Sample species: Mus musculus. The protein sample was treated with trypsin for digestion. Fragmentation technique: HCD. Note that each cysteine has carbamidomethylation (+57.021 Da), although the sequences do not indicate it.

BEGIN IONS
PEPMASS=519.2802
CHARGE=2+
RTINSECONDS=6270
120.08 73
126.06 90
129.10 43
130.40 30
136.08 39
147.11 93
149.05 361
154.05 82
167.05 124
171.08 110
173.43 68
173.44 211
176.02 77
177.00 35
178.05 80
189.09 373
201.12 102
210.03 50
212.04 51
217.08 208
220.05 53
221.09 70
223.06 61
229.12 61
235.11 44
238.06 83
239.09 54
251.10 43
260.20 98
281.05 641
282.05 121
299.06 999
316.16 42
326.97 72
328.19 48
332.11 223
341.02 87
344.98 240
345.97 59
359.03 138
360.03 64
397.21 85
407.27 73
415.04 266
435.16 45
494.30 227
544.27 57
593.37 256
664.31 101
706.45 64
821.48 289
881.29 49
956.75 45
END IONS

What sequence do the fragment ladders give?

The precursor has m/z 519.2802 and charge 2+, which gives a neutral mass of 1036.546 Da.

y ladder as read from the C-terminus, with water plus a proton (19.018) as the base:
y1 147.11: +128.09 = K
y2 260.20: +113.09 = L/I
y3 407.27: +147.07 = F
y4 494.30: +87.03 = S
y5 593.37: +99.07 = V
y6 706.45: +113.08 = L/I
y7 821.48: +115.03 = D
From the last y ion to the whole peptide (MH+): 216.07 = possibly D + T, or E + S (order not shown)

b ladder, read from the N-terminal end, beginning with a proton (1.007):
b2 217.08: +216.07 = possibly D + T, or E + S (order not shown)
b3 332.11: +115.03 = D

From these steps alone: [gap 216.07]DLVSFLK. Leu and Ile weigh the same, so both are written L.

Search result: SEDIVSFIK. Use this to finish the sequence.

216.07 Da is SE, whose residues add up to 216.075.
Its calculated mass is 1036.544 Da, and the precursor gives 1036.546.

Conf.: secure, 99%
Fragment ions: 189.09 (a2), 821.48 (y7), 593.37 (y5), 494.30 (y4), 332.11 (b3), 217.08 (b2), 260.20 (y2), 147.11 (y1), 407.27 (y3), 120.08 (Imm-F), 706.45 (y6), 328.19 (int. DIV), 129.10 (y1-H2O)